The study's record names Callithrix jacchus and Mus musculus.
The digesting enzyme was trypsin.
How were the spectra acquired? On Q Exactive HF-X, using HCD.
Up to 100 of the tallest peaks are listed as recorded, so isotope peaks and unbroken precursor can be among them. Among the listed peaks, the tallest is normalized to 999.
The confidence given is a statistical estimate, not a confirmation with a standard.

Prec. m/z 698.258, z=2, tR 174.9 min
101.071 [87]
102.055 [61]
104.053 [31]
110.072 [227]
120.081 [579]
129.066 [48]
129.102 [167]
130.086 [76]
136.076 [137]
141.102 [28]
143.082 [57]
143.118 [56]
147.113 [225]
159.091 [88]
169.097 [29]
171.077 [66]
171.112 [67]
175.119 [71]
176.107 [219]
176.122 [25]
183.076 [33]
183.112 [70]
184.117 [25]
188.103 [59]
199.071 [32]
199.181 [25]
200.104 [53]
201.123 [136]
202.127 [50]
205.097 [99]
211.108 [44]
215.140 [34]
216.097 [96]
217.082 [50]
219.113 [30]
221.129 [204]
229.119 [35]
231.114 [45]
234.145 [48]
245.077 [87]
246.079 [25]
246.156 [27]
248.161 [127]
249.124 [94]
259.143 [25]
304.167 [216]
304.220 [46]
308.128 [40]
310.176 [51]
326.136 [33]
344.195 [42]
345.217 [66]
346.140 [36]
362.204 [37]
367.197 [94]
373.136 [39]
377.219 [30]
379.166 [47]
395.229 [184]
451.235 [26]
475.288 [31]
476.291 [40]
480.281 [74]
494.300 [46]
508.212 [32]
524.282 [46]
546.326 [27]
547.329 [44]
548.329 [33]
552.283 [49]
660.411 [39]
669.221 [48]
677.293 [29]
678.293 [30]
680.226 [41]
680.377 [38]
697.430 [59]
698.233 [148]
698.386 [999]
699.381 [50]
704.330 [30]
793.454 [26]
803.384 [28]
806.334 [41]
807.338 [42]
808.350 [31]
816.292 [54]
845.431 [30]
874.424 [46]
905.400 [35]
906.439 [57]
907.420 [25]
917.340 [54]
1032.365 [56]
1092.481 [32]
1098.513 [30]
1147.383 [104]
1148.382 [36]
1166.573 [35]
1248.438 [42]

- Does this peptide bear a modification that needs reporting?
  Yes, this peptide has carboxymethylation on C7 and carboxymethylation on C10.

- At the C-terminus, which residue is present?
  Lysine (K).

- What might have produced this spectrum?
    FTDDTFC(cm)EAC(cm)K (confident)

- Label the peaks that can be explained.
  immonium E 102.055, immonium F 120.081, y(1)-H2O 129.102, y(1)-NH3 130.086, y(1) 147.113, a(2) 221.129, b(2)-H2O 231.114, b(2) 249.124, y(2) 308.128, b(3)-H2O 346.140, y(3) 379.166, y(4) 508.212, y(5) 669.221, y(6) 816.292, y(7) 917.340, y(8) 1032.365, y(9) 1147.383, y(9) 13C 1148.382, y(10) 1248.438

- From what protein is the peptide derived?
  Ras-related protein Rab-12 (Rab12, P35283, Mus musculus), residues 61 to 71 (other genes whose proteins hold it: 1).